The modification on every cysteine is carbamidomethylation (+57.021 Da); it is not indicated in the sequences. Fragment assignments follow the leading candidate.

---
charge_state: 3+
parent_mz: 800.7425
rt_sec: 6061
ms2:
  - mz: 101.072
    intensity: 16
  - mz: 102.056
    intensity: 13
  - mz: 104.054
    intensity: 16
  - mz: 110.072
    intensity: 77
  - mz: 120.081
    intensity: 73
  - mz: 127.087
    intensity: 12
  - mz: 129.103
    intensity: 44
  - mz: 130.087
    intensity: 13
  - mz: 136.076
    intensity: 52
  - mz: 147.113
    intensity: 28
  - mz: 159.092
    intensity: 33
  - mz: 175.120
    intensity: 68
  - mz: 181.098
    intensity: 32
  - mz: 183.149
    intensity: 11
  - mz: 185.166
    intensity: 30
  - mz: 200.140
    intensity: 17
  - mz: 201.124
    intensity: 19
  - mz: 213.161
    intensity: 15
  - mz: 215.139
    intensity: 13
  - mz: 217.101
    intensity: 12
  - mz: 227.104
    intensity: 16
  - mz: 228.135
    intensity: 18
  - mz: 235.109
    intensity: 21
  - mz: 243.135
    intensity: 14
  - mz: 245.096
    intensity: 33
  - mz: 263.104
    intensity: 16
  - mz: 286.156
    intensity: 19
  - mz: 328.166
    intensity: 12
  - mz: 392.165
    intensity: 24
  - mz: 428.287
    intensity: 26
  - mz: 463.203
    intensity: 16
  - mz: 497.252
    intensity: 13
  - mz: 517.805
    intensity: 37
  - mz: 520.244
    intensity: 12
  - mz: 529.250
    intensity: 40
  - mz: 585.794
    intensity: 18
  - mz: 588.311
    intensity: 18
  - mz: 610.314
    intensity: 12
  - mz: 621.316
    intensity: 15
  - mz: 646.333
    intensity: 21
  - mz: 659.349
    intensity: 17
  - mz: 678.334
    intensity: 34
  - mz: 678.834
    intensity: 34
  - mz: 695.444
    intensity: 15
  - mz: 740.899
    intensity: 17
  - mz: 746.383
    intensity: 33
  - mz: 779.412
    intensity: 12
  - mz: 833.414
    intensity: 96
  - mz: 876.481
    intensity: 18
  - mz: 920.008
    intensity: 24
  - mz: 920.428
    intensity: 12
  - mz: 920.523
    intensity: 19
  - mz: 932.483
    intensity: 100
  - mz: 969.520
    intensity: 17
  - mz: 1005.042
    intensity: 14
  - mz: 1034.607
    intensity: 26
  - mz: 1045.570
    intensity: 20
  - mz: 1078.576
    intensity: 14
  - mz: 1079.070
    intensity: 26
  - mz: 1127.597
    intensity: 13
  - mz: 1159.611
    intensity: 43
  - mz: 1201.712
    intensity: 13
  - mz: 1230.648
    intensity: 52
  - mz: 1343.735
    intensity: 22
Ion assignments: 175.120 (y1 +R), 588.311 (y5), 659.349 (y6 +A), 746.383 (y7 +S), 833.414 (y8 +S), 932.483 (y9 +V), 1045.570 (y10 +I), 1159.611 (y11 +N), 1230.648 (y12 +A), 1343.735 (y13 +L), 740.899 (y14^2+ +H), 876.481 (y17^2+ +TAV), 969.520 (y18^2+ +W), 1005.042 (y19^2+ +A), 1078.576 (y20^2+ +F), 245.096 (b2 +M(ox)P), 392.165 (b3 +F), 463.203 (b4 +A), 529.250 (b9^2+), 585.794 (b10^2+ +L), 621.316 (b11^2+ +A), 678.334 (b12^2+ +N), 181.098 (b2-CH4SO), 328.166 (b3-CH4SO), 520.244 (b9-H2O^2+), 217.101 (a2), 779.412 (precursor-CH4SO^3+), 185.166 (int IV-CO), 200.140 (int NI-CO), 213.161 (int IV), 228.135 (int NI), 101.072 (Imm-Q), 104.054 (Imm-M), 110.072 (Imm-H), 120.081 (Imm-F), 159.092 (Imm-W), 678.834 (b12^2+ isotope), 1079.070 (y20^2+ isotope)
Putative peptide: M(ox)PFAWTAVHLANIVSSAGQLDR
Confidence: secure, 99%
PTMs: oxidation on M1 | Explained intensity: 69% | Protein match: Dedicator of cytokinesis protein 6 (DOCK6, Q96HP0) | Position in protein: 392-413 | Order taken from the database: M1-P2, T6-V8, G18-D21

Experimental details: Species sampled: Homo sapiens. Conditions of this sample: material: bladder tissue; method: LC-MS/MS, Q Exactive HF. For digestion, trypsin was used. Fragmentation used: HCD.